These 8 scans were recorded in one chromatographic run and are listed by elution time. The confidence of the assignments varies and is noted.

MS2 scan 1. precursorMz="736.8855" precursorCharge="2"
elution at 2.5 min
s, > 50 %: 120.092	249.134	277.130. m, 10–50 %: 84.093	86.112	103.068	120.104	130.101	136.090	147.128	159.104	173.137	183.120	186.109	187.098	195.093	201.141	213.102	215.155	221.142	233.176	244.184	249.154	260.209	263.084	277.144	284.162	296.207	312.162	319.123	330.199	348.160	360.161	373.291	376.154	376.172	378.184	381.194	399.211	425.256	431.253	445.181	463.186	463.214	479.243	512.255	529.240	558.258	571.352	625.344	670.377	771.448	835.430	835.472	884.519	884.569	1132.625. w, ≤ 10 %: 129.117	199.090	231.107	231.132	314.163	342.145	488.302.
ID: FETFISIM[Oxidation]DILK
Reliability: good, 90%
Ion assignments: b3-H2O+ (360.161), y3+ (373.291), y4+ (488.302), y5-CH4SO+ (571.352), y7+ (835.472)

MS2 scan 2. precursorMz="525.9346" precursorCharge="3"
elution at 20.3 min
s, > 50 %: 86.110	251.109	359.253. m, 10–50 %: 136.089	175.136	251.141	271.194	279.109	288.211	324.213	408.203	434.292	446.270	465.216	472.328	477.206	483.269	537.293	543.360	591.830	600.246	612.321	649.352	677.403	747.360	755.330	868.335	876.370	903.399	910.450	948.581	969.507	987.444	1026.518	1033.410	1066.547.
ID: none found

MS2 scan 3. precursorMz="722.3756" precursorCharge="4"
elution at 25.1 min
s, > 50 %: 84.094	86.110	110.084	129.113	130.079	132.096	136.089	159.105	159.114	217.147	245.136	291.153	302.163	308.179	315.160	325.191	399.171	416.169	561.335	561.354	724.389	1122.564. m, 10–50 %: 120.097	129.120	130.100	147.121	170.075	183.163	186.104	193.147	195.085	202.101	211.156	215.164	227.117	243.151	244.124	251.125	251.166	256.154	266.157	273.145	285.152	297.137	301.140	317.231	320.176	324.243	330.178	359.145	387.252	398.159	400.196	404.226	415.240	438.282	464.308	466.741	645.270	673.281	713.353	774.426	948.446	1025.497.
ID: NPIIIHYDAWWGAVKPWDYPFGLK
Reliability: good, 90%
Ion assignments: y3++ (159.114), y3+ (317.231), b3+ (325.191), b4+ (438.282), y5+ (561.335), y6+ (724.389), y8+ (1025.497), y9+ (1122.564)

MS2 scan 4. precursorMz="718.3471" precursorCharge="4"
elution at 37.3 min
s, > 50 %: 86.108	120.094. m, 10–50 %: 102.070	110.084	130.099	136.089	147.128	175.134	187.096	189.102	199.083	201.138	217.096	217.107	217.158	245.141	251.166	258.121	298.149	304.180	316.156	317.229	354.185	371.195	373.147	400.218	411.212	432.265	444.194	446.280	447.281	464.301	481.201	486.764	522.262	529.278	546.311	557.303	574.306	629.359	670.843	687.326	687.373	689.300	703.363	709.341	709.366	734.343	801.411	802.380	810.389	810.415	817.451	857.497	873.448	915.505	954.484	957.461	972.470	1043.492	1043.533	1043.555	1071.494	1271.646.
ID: VAIAHHLDDAVESFFM[Oxidation]NFTYNGSLR
Reliability: good, 90%
Ion assignments: y2-NH3++ (136.089), int(VES) (316.156), y4+ (432.265), int(HLDD) (481.201), b9++ (486.764), b10++ (522.262), y5-NH3+ (529.278), y5+ (546.311), b6+ (629.359), b13-H2O++ (670.843), y6+ (709.366), y7+ (810.415), b8+ (857.497), b9-H2O+ (954.484), y8+ (957.461), b9+ (972.470), b10+ (1043.533), y9+ (1071.494), b12+ (1271.646)

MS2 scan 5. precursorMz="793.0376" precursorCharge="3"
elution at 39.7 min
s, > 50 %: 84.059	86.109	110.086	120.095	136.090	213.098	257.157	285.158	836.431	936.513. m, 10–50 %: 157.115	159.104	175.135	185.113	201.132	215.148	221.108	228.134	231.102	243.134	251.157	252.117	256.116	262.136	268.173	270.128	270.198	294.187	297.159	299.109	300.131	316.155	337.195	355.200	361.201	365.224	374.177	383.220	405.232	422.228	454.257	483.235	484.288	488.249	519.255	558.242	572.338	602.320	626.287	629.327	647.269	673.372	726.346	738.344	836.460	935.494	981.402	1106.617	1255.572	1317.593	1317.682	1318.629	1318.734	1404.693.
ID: no reliable match

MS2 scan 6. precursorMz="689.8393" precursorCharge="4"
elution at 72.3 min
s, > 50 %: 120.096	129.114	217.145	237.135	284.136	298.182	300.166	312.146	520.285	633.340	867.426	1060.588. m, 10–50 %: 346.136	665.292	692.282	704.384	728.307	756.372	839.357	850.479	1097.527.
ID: TQLQDAVPMTLGQEFETYALMVDR
Reliability: tentative, 60%
Ion assignments: R immonium (129.114), y5+ (633.340), y6+ (704.384), b7+ (756.372), y7+ (867.426), y9+ (1097.527)

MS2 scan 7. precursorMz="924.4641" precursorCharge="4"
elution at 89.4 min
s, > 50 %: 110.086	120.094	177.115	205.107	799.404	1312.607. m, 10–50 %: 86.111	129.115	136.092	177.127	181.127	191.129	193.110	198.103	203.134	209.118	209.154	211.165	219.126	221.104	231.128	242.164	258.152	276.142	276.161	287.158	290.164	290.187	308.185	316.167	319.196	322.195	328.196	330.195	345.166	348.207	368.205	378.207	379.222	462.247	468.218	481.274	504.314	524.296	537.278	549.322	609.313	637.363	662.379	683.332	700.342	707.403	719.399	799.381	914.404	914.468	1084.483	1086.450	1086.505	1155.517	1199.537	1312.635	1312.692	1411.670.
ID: GFAFASGLAGIHAVFSLLQSGDHVLLGDDVYGGTFR
Reliability: good, 90%
Ion assignments: R immonium (129.115), b3+ (276.142), y2+ (322.195), y4-H2O+ (462.247), y5+ (537.278), y6-NH3+ (683.332), y6+ (700.342), y7+ (799.404), y8+ (914.468), y10+ (1086.505), y11+ (1199.537), y12+ (1312.635), y13+ (1411.670)

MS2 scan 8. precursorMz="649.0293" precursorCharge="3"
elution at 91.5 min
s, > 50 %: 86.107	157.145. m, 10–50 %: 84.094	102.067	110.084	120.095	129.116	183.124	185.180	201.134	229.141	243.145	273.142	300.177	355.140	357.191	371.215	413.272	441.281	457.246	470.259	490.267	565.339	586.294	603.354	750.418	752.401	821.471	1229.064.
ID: ALDLVQELLEAFLQSGAK
Reliability: tentative, 60%
Ion assignments: y5+ (490.267), y6+ (603.354), y7+ (750.418), b7-NH3+ (752.401), y8+ (821.471)

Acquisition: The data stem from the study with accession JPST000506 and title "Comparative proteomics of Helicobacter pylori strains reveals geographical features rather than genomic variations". Conditions of this sample: organism: Helicobacter pylori. Digestion of the proteins employed trypsin.